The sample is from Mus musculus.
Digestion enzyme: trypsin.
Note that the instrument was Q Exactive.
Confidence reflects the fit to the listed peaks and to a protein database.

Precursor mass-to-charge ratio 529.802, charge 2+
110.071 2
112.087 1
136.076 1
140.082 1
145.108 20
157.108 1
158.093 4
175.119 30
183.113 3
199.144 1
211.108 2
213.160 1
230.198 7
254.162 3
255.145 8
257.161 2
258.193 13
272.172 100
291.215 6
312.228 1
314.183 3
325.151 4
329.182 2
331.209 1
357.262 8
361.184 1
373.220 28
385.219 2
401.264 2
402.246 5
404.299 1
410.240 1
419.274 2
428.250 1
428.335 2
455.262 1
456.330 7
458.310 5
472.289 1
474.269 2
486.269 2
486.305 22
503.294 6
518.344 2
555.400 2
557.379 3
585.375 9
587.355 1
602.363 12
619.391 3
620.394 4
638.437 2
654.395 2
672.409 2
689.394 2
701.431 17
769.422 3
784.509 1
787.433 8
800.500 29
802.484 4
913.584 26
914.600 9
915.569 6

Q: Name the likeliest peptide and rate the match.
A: [iTRAQ4plex]-LDLVSDPR
Posterior probability: 0.99

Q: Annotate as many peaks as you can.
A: 175.119 = y1+ | 272.172 = y2+ | 258.193 = b1+ | 373.220 = b2+ | 486.305 = b3+ | 585.375 = b4+ | 672.409 = b5+ | 787.433 = b6+ | 157.108 = y1-H2O+ | 158.093 = y1-NH3+ | 254.162 = y2-H2O+ | 255.145 = y2-NH3+ | 654.395 = b5-H2O+ | 769.422 = b6-H2O+ | 230.198 = a1+ | 458.310 = a3+ | 557.379 = a4+ | 213.160 = int. LV | 112.087 = imm. R-NH3 | 145.108 = whole tag